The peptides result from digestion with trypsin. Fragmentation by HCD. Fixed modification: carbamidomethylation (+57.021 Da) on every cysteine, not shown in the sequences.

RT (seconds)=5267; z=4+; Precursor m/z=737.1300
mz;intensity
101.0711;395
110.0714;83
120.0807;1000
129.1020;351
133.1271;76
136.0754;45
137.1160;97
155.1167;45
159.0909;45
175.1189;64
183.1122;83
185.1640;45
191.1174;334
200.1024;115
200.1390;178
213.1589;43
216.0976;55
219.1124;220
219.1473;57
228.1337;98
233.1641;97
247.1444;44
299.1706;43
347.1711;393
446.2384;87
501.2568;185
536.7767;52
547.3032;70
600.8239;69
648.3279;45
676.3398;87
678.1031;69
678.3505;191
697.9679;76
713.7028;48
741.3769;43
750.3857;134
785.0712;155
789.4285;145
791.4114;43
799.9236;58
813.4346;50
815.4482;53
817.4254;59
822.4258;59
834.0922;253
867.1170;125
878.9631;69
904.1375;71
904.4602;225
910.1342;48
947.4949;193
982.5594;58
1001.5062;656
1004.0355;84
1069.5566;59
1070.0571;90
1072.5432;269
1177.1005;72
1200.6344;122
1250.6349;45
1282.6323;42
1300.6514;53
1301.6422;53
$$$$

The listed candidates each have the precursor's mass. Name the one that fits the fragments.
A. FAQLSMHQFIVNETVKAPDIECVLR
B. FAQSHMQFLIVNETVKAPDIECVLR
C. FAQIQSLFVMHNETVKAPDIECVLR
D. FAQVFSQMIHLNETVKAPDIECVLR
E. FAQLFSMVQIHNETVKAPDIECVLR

The answer is FAQVFSQMIHLNETVKAPDIECVLR, option D.

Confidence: 0.99
Assigned peaks: 101.0711 (Q immonium); 110.0714 (H immonium); 120.0807 (F immonium); 175.1189 (y1); 185.1640 (int(VL-CO)); 191.1174 (a2); 200.1024 (int(AQ)); 200.1390 (int(KA)); 213.1589 (int(VL)); 216.0976 (int(SQ)); 219.1124 (b2); 219.1473 (int(VF-CO)); 228.1337 (int(QV)); 247.1444 (int(VF)); 299.1706 (int(AQV)); 347.1711 (b3); 446.2384 (b4); 501.2568 (y8++); 536.7767 (y9++); 547.3032 (y4); 600.8239 (y10++); 676.3398 (y5); 785.0712 (y20+++); 789.4285 (y6); 822.4258 (y14++); 834.0922 (y21+++); 867.1170 (y22+++); 878.9631 (y15++); 904.4602 (y7); 947.4949 (y16++); 1001.5062 (y8); 1004.0355 (y17++); 1069.5566 (y18++); 1070.0571 (y18++ isotope); 1072.5432 (y9); 1177.1005 (y20++); 1200.6344 (y10); 1250.6349 (y21++)